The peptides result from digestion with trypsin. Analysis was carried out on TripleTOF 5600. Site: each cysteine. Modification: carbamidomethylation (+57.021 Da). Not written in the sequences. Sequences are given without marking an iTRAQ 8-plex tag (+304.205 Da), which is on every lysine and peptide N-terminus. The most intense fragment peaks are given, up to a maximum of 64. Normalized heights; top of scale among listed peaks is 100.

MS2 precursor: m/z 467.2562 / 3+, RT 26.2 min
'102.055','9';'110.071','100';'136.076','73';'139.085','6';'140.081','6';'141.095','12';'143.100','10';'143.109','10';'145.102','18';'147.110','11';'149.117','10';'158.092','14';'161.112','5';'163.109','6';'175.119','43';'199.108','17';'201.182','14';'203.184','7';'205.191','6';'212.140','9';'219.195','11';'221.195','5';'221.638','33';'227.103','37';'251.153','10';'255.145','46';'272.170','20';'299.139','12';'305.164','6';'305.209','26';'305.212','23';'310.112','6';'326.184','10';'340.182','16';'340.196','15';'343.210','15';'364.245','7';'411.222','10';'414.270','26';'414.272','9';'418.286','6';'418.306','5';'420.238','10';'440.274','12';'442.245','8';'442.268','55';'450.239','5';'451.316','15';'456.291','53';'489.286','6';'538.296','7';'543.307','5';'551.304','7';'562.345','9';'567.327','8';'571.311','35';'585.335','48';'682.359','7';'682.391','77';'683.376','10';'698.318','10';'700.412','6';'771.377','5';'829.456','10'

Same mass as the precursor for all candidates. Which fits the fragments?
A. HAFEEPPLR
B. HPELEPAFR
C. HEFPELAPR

Best fit: C
Compare the matched b and y ions: 3 for A, 3 for B and 10 for C.

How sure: 99%
Labelled peaks:
102.06 → imm(E)
110.07 → imm(H)
158.09 → y1-NH3
175.12 → y1
199.11 → int. PE-CO
221.64 → b1++
227.10 → int. PE
255.15 → y2-NH3
272.17 → y2
305.21 → intact tag
326.18 → y3-NH3
343.21 → y3
411.22 → int. PELA
414.27 → a1
442.27 → b1
456.29 → y4
567.33 → y5-H2O
571.31 → b2
585.34 → y5
682.39 → y6
829.46 → y7